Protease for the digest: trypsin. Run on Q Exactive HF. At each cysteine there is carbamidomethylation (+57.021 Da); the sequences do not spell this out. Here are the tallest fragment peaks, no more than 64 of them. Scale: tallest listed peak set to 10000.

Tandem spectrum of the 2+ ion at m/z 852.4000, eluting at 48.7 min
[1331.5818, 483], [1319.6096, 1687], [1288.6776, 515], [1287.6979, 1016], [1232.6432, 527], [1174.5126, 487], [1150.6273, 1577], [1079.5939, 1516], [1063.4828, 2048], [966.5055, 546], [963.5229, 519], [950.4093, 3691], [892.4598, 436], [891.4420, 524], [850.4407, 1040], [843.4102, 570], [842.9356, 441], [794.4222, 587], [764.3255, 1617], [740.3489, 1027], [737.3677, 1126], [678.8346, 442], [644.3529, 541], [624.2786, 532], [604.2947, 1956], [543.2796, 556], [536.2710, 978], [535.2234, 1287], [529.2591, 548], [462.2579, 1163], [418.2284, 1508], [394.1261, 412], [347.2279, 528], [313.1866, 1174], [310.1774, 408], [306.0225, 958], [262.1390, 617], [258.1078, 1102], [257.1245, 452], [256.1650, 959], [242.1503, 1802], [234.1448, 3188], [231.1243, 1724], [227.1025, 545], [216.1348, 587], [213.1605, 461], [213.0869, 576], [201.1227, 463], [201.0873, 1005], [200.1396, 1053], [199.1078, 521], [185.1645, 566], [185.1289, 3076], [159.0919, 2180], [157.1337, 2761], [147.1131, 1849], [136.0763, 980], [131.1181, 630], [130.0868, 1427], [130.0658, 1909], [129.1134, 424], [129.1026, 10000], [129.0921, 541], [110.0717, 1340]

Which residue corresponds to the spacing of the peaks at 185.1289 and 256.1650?
Peak-to-peak difference 71.0361; matches alanine (A), residue mass 71.0371.

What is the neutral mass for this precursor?
A neutral mass of 1702.785 Da follows from (m/z − 1.00728) × 2.

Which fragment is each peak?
[(147.11, "y1 +K"), (262.14, "y2 +D"), (418.23, "y4 +GV"), (604.29, "y6 +GE"), (764.33, "y7 +C"), (950.41, "y8 +W"), (1063.48, "y9 +I"), (1319.61, "y12 +GAQ"), (185.13, "b2 +AL"), (256.17, "b3 +A"), (129.10, "y1-18"), (130.09, "y1-17"), (529.26, "y5-18"), (1174.51, "y10-17"), (157.13, "a2"), (843.41, "parent-18^2"), (257.12, "internal-GAQ"), (258.11, "internal-AEG"), (313.19, "internal-AQI"), (159.09, "imm(W)")]

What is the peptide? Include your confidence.
ALAEGAQIWCGEGVDK, probability 0.90

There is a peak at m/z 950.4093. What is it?
m/z 950.4093 is identified as y8, representing the last 8 residues (WCGEGVDK), charge 1+.

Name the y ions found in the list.
y1, y2, y4, y6, y7, y8, y9 and y12.

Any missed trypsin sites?
There are none.

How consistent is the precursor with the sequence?
Calc. m/z 852.4065, error -7.6 ppm.